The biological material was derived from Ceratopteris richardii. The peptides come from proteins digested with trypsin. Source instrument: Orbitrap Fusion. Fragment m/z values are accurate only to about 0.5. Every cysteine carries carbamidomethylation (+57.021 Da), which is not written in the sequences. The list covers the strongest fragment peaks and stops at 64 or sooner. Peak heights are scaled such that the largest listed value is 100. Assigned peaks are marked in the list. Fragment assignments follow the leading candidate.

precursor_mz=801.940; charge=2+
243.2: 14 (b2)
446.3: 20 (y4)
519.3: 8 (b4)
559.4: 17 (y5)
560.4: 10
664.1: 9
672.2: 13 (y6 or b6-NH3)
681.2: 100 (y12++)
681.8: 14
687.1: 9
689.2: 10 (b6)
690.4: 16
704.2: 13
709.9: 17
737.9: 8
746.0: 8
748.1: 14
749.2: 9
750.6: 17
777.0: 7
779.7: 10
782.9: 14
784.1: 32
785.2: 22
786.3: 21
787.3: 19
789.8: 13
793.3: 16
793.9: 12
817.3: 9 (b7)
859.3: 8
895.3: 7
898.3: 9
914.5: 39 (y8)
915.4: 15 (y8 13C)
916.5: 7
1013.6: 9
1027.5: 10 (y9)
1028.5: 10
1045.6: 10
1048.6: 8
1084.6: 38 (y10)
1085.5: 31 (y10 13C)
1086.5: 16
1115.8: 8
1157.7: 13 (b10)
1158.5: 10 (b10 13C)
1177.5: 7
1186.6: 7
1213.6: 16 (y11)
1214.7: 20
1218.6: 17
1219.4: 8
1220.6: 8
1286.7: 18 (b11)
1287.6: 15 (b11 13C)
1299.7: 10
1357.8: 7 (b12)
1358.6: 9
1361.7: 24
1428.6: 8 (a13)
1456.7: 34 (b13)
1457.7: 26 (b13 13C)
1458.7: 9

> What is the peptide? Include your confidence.
IEFEGLQNLLEAVK
Confidence: confident
Alternative assignments: none

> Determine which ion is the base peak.
m/z 681.2 is assigned as y12++, that is, the last 12 residues (FEGLQNLLEAVK), charge 2+.

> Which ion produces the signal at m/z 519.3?
Peak at m/z 519.3, assigned b4: the first 4 residues (IEFE), charge 1+.

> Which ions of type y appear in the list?
y4, y5, y8, y9, y10, y11 and y12.

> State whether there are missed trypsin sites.
No site was missed.